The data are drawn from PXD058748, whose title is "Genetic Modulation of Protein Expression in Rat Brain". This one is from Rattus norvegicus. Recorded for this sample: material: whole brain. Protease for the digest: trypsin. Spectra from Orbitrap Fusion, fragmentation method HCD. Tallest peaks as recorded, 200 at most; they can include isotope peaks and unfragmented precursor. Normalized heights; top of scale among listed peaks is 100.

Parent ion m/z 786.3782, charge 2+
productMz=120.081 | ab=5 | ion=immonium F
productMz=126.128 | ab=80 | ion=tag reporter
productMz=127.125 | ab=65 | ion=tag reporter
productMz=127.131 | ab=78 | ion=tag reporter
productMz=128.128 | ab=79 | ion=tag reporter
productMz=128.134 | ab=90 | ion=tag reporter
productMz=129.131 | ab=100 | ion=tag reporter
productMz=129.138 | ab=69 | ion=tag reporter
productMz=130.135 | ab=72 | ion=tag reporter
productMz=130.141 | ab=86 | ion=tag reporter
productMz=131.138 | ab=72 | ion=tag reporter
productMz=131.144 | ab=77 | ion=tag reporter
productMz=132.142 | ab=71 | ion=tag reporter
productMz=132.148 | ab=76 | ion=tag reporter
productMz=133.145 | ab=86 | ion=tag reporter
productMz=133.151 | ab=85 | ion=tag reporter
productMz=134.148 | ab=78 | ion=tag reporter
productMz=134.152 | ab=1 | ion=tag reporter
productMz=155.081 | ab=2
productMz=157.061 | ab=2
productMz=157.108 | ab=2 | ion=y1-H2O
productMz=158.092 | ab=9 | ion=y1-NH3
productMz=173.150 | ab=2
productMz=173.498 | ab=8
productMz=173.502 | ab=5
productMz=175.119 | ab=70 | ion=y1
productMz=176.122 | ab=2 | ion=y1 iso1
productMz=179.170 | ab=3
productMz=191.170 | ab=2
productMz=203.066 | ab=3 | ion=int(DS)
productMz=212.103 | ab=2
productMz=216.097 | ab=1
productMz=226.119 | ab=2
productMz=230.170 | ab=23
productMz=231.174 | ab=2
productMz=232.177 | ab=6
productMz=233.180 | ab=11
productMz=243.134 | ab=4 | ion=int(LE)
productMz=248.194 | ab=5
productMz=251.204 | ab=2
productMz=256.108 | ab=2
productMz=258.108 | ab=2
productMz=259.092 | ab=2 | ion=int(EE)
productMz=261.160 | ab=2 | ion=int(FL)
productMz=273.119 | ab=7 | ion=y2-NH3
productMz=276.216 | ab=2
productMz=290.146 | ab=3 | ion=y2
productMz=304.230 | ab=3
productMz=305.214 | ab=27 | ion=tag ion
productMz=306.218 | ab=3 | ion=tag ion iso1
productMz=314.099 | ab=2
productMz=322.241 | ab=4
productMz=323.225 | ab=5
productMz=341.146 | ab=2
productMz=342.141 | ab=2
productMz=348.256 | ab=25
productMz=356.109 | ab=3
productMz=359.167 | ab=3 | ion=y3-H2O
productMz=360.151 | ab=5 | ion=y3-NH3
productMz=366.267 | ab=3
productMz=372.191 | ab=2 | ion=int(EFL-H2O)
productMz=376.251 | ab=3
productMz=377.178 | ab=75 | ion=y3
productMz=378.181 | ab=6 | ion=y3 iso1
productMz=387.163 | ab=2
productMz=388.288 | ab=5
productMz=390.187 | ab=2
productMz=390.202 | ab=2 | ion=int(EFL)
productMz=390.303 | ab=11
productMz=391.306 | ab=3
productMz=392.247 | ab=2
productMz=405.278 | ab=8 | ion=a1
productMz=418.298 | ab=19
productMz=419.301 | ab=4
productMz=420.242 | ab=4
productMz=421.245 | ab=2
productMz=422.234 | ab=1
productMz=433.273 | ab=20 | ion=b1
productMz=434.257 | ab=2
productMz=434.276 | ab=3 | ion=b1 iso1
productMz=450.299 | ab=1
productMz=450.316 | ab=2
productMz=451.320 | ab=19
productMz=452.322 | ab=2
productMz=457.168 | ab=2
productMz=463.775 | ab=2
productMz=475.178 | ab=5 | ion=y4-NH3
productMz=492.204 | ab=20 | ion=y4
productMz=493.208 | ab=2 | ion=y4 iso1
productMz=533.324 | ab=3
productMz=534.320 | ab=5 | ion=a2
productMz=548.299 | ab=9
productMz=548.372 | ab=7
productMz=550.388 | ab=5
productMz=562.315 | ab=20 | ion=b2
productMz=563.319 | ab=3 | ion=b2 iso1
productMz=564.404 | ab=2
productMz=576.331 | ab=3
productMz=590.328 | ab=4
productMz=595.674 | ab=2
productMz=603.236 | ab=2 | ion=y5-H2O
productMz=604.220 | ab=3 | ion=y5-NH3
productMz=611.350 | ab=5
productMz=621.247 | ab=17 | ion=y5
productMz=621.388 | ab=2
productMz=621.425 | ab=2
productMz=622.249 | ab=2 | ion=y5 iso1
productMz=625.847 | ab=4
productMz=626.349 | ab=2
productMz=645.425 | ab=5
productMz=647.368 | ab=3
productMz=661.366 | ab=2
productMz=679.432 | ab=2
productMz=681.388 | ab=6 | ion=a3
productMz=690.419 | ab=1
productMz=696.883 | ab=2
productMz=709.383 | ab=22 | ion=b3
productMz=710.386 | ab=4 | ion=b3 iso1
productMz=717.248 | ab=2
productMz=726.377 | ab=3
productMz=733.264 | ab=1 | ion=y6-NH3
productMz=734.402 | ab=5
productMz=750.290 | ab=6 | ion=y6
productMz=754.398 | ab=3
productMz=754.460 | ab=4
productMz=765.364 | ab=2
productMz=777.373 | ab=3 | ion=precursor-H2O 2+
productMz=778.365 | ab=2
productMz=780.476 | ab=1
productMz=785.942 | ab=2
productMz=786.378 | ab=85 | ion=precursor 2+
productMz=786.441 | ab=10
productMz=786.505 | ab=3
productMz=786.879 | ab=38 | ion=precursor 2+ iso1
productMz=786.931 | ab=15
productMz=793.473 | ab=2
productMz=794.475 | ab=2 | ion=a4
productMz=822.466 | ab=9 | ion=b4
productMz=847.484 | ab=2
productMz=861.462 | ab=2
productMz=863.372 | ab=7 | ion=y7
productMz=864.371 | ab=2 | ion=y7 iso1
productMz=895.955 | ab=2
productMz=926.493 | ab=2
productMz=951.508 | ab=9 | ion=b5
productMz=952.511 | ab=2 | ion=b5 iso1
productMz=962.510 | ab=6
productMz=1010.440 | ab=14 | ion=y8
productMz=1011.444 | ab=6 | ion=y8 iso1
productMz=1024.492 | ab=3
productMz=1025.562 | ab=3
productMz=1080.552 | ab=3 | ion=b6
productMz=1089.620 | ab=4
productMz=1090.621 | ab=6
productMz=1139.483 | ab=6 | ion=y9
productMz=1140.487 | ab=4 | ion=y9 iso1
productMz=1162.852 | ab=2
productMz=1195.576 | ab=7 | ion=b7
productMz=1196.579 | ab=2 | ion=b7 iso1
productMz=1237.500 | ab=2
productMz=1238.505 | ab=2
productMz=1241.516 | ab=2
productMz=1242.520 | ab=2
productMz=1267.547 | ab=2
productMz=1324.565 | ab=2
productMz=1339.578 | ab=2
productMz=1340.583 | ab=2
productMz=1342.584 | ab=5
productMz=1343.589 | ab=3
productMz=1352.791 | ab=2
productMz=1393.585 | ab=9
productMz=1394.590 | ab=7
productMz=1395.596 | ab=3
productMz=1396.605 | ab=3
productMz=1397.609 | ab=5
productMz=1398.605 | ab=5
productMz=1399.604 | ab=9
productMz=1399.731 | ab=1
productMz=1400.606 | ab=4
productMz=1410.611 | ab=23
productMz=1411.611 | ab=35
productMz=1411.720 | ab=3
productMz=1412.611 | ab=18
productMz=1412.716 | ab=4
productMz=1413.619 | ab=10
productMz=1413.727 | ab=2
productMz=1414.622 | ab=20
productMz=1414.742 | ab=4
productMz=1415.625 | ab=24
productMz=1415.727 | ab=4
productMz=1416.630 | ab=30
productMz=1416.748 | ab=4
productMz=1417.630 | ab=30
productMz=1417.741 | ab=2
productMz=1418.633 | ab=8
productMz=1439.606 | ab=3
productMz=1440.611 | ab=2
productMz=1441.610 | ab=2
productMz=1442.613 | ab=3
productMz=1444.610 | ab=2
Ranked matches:
#1 [TMTpro]-QEFLEEDSDR (0.99)
Modifications: a TMTpro tag on the N-terminus | Chemical formula: C60[13C]7H103N15[15N]2O26 | Theoretical neutral mass: 1570.7436 Da | Precursor error: -1.1 ppm | Intensity explained: 73% | Cleavages seen: 9 of 9 | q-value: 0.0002 | Measured neutral mass: 1570.742 Da | Residues whose order the peaks leave open: none